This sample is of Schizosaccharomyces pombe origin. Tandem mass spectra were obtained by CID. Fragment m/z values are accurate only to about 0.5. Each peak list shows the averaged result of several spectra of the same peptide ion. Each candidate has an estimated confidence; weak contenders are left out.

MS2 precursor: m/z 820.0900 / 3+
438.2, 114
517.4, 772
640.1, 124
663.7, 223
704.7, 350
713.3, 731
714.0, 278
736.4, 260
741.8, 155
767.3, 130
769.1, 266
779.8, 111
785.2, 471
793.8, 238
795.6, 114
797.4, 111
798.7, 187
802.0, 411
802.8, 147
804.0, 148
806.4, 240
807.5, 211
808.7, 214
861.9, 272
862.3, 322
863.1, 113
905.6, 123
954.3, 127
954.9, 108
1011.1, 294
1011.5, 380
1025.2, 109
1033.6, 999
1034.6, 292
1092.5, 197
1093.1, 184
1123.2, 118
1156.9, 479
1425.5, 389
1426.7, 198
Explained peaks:
y3 +YQK 438.2
y6 +GQL 736.4
y9 +PLS 1033.6
b11^2+ 663.7
b12 +V 1425.5
b12^2+ 713.3
b15^2+ +PLS 862.3
b17^2+ +GQ 954.3
b18^2+ +L 1011.5
b19^2+ +Y 1092.5
b20^2+ +Q 1156.9
y7-17 806.4
b5 or y9^2+ 517.4
y9 isotope 1034.6
b12 isotope 1426.7
Suggested sequence: FANLAHFTNYFVPLSGQLYQK, strong
Elemental formula: C118H168N28O30
Theoretical neutral mass: 2457.2481 Da
Share of listed intensity explained: 53%
Bond coverage: 7 of 20
Source protein: Putative ribosomal RNA-processing protein 12 (rrp12, Q9C0X8)
Residues the ladder does not order: F1-F11, P13-S15, G16-Q17